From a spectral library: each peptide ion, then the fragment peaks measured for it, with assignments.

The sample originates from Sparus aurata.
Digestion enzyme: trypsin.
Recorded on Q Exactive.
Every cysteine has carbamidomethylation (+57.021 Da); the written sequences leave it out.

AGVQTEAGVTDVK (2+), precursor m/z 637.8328
101.07	64	a2
102.05	19	imm. E
104.05	9	?
110.07	20	?
117.10	8	?
120.08	7	?
129.07	13	b2
129.10	100	y1-H2O
130.09	35	y1-NH3
131.12	14	?
136.08	14	?
140.07	8	?
146.09	6	?
147.11	69	y1
155.08	8	?
157.10	17	internal GV
167.08	10	?
169.10	9	?
175.12	20	?
183.11	17	internal VT-H2O
185.09	15	?
186.12	11	?
195.08	8	?
197.13	8	?
200.14	12	a3
201.12	9	internal VT
203.10	31	internal TE-CO
212.10	16	internal QT-H2O
213.09	11	internal TE-H2O
215.14	8	?
227.10	8	?
228.13	64	b3
230.11	16	internal QT
231.10	15	internal TE
234.14	19	?
240.10	12	?
242.15	10	?
244.09	7	?
245.16	17	?
246.18	60	y2
257.12	7	?
285.15	8	internal GVQ
291.16	13	?
311.17	16	internal VQT-H2O
313.19	7	?
329.18	11	internal VQT
331.20	63	?
341.14	8	internal QTE-H2O
342.13	9	?
356.19	10	b4
357.18	6	internal EAGV
359.15	10	internal QTE
361.21	15	y3
362.20	17	?
368.15	6	?
371.14	7	?
373.17	6	internal GVTD
413.17	9	?
413.69	13	?
439.23	6	b5-H2O
440.21	9	b5-NH3
444.21	7	?
458.22	6	internal VQTE
462.25	38	y4
470.18	10	?
494.22	7	?
496.17	12	?
506.26	8	?
513.23	14	?
515.26	29	y10-H2O++
525.26	17	?
526.73	30	?
560.28	7	?
568.27	8	b6-H2O
569.25	8	b6-NH3
574.28	7	?
588.27	8	?
606.28	9	?
618.34	43	y6
656.30	13	?
674.29	8	?
689.31	8	?
689.38	49	y7
703.30	10	?
722.26	15	?
784.34	9	?
787.34	10	?
800.41	8	y8-H2O
818.42	41	y8
826.36	8	?
912.44	16	?
915.40	9	?
919.47	76	y9
946.39	46	?
987.43	8	?
1012.49	8	?
1029.51	8	y10-H2O
1030.50	25	y10-NH3
1043.46	11	?
1047.53	14	y10
Reliability: 99%

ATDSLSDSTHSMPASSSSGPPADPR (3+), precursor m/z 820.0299
173.09	4	b2
175.12	11	y1
184.26	2	?
185.16	3	?
196.45	4	?
201.09	2	?
211.69	2	?
213.67	2	?
228.93	2	?
237.13	3	?
242.15	2	?
255.14	3	y2-NH3
261.15	5	?
270.11	4	b3-H2O
272.17	100	y2
282.88	2	?
282.89	4	?
292.83	3	?
326.67	3	y6++
348.15	7	?
357.14	4	b4-H2O
360.22	5	?
374.46	2	?
375.15	6	b4
381.18	9	internal PPAD
389.26	2	?
400.54	2	?
408.30	2	?
438.19	3	?
442.01	5	?
454.19	3	?
461.24	3	?
470.22	3	b5-H2O
542.33	4	?
543.33	11	?
555.29	3	y5
613.29	3	y13++
615.24	3	?
652.34	13	y6
709.36	8	y7
719.39	4	?
746.28	3	?
756.43	6	?
785.81	5	?
796.39	9	y8
798.91	3	?
854.49	3	?
858.43	3	?
883.42	4	y9
911.43	2	?
918.90	2	?
954.42	4	?
955.91	4	?
970.45	7	y10
986.92	3	?
1033.55	3	?
1057.49	3	y11
1061.41	4	?
1085.99	3	y22++
1102.46	5	b11
1202.88	3	?
1215.49	8	b12-H2O
1222.16	3	?
1225.58	8	y13
1233.50	11	b12
1648.80	3	?
1681.81	3	?
1768.18	5	?
Reliability: 99%

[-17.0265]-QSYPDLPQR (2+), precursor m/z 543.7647
86.10	21	imm. L/I
91.05	10	?
92.65	34	?
92.66	21	?
93.88	8	?
99.74	8	?
136.08	100	imm. Y
144.32	11	?
146.33	8	?
157.52	8	?
175.12	26	y1
185.09	8	internal PD-CO
196.43	10	?
213.09	39	internal PD
242.06	8	?
303.27	7	?
326.17	12	internal PDL
348.75	10	?
363.20	12	y6++
370.80	9	?
373.23	9	?
400.23	65	y3
513.31	41	y4
526.43	9	?
624.38	9	?
628.34	24	y5
663.99	9	?
725.39	25	y6
758.76	10	?
Reliability: 99%

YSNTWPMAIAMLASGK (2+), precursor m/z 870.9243
120.08	7	?
122.76	3	?
122.88	3	?
129.10	5	y1-H2O
132.21	3	?
132.22	3	?
136.08	22	imm. Y
147.11	4	y1
159.09	13	imm. W
169.10	7	?
182.25	3	?
188.10	3	internal NT-CO
196.44	4	?
198.09	9	internal NT-H2O
201.12	3	?
214.79	5	?
216.10	9	internal NT
227.09	4	?
229.10	7	internal PM
237.92	4	?
251.10	5	b2
271.94	3	?
282.78	3	?
285.12	12	internal SNT-H2O
288.13	5	internal TW
291.17	8	y3
300.14	15	internal PMA
303.13	9	internal SNT
346.18	4	?
362.20	11	y4
365.15	6	b3
385.23	6	?
387.20	7	internal MAIA
392.16	7	?
413.22	8	internal PMAI
421.17	5	?
431.15	4	?
448.18	9	b4-H2O
466.19	9	b4
475.29	9	y5
484.26	10	internal PMAIA
501.96	4	?
532.21	4	?
589.24	4	?
597.34	5	?
601.48	4	?
606.27	9	?
606.32	7	y6
607.25	8	?
615.30	16	internal PMAIAM
624.28	8	?
634.26	8	b5-H2O
645.31	4	?
677.36	14	y7
686.33	5	?
728.39	5	?
790.45	4	y8
799.42	6	?
841.43	4	?
861.49	8	y9
934.69	4	?
992.52	5	y10
1089.58	100	y11
1089.70	6	?
1275.65	8	y12
Reliability: 99%

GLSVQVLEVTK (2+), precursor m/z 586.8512
84.04	11	imm. E-H2O
84.08	14	imm. K-NH3
86.10	100	imm. L/I
87.06	5	?
88.04	4	?
101.07	11	imm. Q
102.06	8	imm. E
104.05	4	?
105.07	2	?
110.07	8	?
120.08	36	?
127.09	2	?
129.07	3	?
129.10	19	y1-H2O
130.09	9	y1-NH3
136.08	11	?
141.10	3	?
143.12	37	a2
145.10	3	?
147.11	15	y1
155.08	4	?
157.13	7	?
158.09	2	?
159.11	14	?
169.10	2	?
171.11	27	b2
173.09	3	?
175.12	9	?
177.10	3	?
183.11	2	?
185.09	2	?
185.13	3	?
187.11	5	?
187.14	3	?
197.13	7	?
198.09	3	?
199.18	9	?
200.14	4	?
201.12	4	?
204.13	4	?
207.11	2	?
213.12	2	?
215.14	24	?
216.10	6	?
221.13	34	?
225.12	4	?
227.17	4	?
228.13	6	?
233.09	3	?
239.17	3	?
240.13	14	b3-H2O
243.13	9	?
248.16	8	y2
249.12	11	?
249.16	2	?
258.14	9	b3
284.20	19	?
299.17	3	?
308.16	2	?
311.21	4	?
312.15	3	?
315.16	5	internal SVQ
326.17	3	?
339.20	5	b4-H2O
342.20	3	internal VLE
343.21	4	?
347.23	5	y3
379.20	3	?
390.21	3	?
397.21	4	?
399.74	4	y7-H2O++
459.26	5	?
470.26	2	internal QVLE
476.27	4	y4
490.27	3	?
504.25	5	?
556.31	15	?
573.30	8	?
577.29	4	?
589.36	8	y5
613.33	14	?
617.34	8	?
638.33	6	?
644.34	3	?
646.35	3	?
678.34	6	?
688.42	8	y6
691.35	5	?
716.41	8	?
776.39	13	?
778.38	12	?
798.46	3	y7-H2O
799.45	6	y7-NH3
816.48	11	y7
827.44	3	?
889.47	5	?
915.55	3	y8
925.45	18	?
931.49	6	?
1002.57	7	y9
Reliability: 90%